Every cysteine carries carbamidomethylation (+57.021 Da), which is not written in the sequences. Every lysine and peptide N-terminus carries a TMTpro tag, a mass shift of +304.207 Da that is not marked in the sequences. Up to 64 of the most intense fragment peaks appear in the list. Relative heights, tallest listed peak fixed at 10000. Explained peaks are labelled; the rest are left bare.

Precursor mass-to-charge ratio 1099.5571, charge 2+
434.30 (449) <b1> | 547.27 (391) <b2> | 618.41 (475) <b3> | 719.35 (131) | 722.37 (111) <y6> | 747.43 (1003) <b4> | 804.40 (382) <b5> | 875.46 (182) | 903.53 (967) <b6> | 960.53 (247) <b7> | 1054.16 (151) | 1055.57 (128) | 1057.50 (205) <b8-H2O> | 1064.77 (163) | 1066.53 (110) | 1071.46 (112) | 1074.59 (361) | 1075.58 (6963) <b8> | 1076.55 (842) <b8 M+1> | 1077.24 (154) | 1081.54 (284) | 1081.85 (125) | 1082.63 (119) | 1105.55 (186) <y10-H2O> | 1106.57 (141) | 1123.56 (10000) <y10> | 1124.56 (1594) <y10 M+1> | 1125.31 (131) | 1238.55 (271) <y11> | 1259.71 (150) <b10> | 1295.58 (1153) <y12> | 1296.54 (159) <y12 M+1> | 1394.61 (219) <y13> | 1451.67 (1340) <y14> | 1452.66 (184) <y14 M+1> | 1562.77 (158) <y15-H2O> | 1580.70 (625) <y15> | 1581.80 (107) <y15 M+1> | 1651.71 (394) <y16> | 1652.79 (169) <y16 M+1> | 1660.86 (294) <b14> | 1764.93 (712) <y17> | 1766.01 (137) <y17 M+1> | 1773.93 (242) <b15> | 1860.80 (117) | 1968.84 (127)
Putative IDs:
  ELAEGVGDPSGCALLSYR | firm, 99%
Modified residues: only the fixed ones
Formula: C88[13C]7H153N23[15N]2O32S
Matched intensity: 92%
Bond coverage: 12 of 17
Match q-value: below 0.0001
Protein's organism: Streptomyces formicae
Measured neutral mass: 2197.100 Da
Order not shown by the fragments: P9-S10, G11-C12, A13-L14, S16-R18

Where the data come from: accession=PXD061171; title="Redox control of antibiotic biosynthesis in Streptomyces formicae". Sample organism: Streptomyces formicae. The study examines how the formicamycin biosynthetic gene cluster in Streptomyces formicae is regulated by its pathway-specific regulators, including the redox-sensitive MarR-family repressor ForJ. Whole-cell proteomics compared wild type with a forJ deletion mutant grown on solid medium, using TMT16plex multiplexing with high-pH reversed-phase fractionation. Experimental condition: material: whole-cell biomass; medium: SFM agar; time: 5 days growth. Protein digestion was performed with trypsin. Instrument = Orbitrap Eclipse; fragmentation = CID. Fragment masses are of low resolution, good to about 0.5 m/z.